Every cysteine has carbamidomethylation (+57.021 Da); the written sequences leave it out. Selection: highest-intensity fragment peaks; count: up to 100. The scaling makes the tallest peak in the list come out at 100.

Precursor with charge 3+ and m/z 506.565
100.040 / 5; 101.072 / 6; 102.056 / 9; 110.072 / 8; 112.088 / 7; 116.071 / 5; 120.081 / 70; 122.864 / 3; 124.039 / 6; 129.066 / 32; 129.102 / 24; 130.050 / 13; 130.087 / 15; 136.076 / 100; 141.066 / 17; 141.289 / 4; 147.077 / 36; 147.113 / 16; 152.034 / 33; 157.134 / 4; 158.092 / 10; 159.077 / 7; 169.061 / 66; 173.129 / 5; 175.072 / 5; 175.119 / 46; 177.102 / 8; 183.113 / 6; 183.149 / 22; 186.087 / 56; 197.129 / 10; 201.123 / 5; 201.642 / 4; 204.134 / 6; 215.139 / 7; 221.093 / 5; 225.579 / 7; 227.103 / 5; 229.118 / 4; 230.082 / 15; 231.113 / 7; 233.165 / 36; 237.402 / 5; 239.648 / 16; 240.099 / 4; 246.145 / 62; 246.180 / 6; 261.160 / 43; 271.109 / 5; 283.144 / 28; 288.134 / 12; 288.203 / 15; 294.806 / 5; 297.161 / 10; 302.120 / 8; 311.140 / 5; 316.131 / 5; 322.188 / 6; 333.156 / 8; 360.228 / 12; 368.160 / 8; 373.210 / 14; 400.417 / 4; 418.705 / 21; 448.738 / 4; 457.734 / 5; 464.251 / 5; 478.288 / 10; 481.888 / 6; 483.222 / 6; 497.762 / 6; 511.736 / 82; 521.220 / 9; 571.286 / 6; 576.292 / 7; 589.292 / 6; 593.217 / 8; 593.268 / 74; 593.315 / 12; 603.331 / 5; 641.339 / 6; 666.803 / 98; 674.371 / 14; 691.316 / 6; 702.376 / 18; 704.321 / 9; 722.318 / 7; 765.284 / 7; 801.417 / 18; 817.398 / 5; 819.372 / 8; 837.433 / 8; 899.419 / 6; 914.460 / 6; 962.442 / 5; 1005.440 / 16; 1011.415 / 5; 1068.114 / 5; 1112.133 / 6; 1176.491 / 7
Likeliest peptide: GQFYGEQDDFRR
Confidence in the match: very high
Other contenders: none found
PTMs: none
Calculated monoisotopic mass: 1516.6695 Da
Explained intensity: 51%
Bonds covered: 8 of 11
Observed mass: 1516.673 Da
Order not fixed by the main ion series: G1-Q2, Q7-D8, F10-R11
Peak labels: immonium Q (101.072) | immonium E (102.056) | immonium R-NH3 (112.088) | immonium F (120.081) | immonium Y (136.076) | a2 (158.092) | b2-NH3 (169.061) | y1 (175.119) | b2 (186.087) | int(YG) (221.093) | y3++ (239.648) | int(FY-CO) (283.144) | y4++ (297.161) | int(FY) (311.140) | b3-NH3 (316.131) | b3 (333.156) | int(FYG) (368.160) | y6++ (418.705) | y3 (478.288) | y7++ (483.222) | y8++ (511.736) | y4-NH3 (576.292) | y9++ (593.268) | y4 (593.315) | y10++ (666.803) | y5-NH3 (691.316) | y11-NH3++ (722.318) | y6-NH3 (819.372) | y8-NH3 (1005.440)

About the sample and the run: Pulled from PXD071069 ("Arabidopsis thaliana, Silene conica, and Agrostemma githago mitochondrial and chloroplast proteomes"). Conditions of this sample: organism: Arabidopsis thaliana; strain: Col-0; material: purified chloroplasts from rosette leaves; time: about 9 weeks after sowing; medium: potting mix, short day (10 h light); extract: PreOmics iST lysis, S-trap tryptic digest. Digestion enzyme: trypsin. Spectra were recorded on Q Exactive HF using HCD fragmentation.